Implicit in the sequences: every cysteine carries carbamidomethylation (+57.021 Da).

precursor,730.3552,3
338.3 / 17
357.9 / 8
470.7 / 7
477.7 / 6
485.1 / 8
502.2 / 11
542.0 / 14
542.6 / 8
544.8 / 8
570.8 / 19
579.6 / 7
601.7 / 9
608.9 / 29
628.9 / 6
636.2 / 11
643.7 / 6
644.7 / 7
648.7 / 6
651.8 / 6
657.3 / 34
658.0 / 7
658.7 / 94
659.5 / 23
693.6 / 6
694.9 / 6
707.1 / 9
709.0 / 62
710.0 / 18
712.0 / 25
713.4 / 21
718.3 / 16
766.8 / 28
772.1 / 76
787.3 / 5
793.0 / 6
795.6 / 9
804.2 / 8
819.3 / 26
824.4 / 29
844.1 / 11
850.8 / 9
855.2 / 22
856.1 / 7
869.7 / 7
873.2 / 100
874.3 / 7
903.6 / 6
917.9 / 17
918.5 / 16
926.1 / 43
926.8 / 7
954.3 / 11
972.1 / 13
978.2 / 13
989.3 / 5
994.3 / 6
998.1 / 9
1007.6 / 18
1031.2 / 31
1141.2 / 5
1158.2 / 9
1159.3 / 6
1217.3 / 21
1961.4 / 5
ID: KYELDAVVIGEVTDDGM[Oxidation]YR (confidence 0.99)
PTMs: oxidation on M17
Chemical formula: C95H149N23O34S
Precursor error: +3.6 ppm
Matched intensity: 70%
Cleavages seen: 13 of 18
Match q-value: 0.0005
Protein match: Phosphoribosylformylglycinamidine synthase subunit PurL (purL, A0A2T5IIH5)
Protein positions: 342-360
Species: Trichococcus patagoniensis
Order not shown by the fragments: Y2-V7
Peak identities: 338.3 = y2; 485.1 = y3; 542.0 = y4; 542.6 = y9-NH3 2+ or y9-H2O 2+; 544.8 = b10 2+; 570.8 = y10-H2O 2+; 579.6 = y10 2+; 636.2 = y11 2+; 657.3 = y5; 658.7 = b12 2+; 709.0 = b13 2+; 766.8 = b14 2+; 772.1 = y6; 819.3 = b7; 824.4 = b15 2+; 844.1 = b16-H2O 2+; 855.2 = y7-H2O; 856.1 = y7-H2O M+1; 873.2 = y7; 874.3 = y7 M+1; 917.9 = b17-NH3 2+ or b17-H2O 2+; 918.5 = b8; 926.1 = b17 2+; 954.3 = y8-H2O; 972.1 = y8; 1007.6 = b18 2+; 1031.2 = y18 2+; 1141.2 = y10-NH3; 1158.2 = y10; 1159.3 = y10 M+1; 1217.3 = b11

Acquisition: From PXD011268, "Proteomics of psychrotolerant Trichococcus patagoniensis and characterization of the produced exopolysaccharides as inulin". Organism: Trichococcus patagoniensis. Recorded for this sample: strain: DSM 18806T; material: cells; treatment: growth at 30 °C; extract: French press lysate, in-gel tryptic digest; fraction: gel slice a. Protease: trypsin. The mass spectrometer used was LTQ Orbitrap, with CID as the fragmentation method. Fragments were measured at unit resolution, so match them within 0.5 m/z.